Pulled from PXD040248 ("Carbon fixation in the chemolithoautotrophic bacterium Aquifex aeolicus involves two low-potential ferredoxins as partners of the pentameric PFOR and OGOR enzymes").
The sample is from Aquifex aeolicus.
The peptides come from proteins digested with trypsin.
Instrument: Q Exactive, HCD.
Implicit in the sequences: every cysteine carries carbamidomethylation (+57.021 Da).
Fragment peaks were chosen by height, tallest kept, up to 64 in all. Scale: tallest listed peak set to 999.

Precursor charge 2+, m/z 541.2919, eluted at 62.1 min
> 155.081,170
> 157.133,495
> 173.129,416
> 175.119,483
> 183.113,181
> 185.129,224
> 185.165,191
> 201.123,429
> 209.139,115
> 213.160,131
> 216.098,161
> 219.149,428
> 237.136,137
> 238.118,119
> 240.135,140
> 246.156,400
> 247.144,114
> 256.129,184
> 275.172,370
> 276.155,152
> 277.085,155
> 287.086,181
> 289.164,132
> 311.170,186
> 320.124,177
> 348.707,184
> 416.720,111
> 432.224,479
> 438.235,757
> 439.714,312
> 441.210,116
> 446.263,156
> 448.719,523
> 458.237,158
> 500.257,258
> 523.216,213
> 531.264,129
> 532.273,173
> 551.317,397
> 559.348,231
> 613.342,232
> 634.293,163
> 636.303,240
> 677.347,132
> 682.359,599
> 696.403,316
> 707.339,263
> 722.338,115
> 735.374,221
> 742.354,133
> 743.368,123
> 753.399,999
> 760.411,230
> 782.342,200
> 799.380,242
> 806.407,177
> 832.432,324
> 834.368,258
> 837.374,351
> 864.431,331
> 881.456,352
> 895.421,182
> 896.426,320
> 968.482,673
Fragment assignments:
275.172	y(3)+ +GAK
438.235	y(4)+ +Y
551.317	y(5)+ +I
682.359	y(6)+ +M
753.399	y(7)+ +A
881.456	y(8)+ +Q
968.482	y(9)+ +S
201.123	b(2)+ +LS
531.264	b(5)+ +QAM
864.431	b(8)+ +IYG
183.113	b(2)-H2O+
311.170	b(3)-H2O+
173.129	a(2)+
Putative peptide: LSQAMIYGAK (prob. 90%)
Formula: C48H80N12O14S | Precursor error: +5.1 ppm | Share of listed intensity explained: 34% | Bond coverage: 8 of 9 | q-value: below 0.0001 | Protein: Threonine synthase (thrC2, O66740) | Organism: Aquifex aeolicus | Residues whose order the peaks leave open: A9-K10